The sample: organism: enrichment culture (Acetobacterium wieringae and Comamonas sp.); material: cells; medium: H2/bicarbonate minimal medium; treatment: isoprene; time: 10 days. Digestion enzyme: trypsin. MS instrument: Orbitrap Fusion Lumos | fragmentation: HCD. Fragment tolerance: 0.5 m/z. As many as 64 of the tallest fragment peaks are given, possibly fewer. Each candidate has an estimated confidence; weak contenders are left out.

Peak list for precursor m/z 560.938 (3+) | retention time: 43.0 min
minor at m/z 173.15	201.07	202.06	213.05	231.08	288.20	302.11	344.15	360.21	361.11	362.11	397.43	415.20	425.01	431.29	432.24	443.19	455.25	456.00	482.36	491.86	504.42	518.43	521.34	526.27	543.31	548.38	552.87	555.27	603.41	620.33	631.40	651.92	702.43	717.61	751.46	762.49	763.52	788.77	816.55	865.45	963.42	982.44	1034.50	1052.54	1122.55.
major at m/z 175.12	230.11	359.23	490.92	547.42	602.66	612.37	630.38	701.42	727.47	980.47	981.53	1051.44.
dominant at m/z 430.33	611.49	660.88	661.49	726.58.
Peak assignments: none made
Putative peptide: no confident match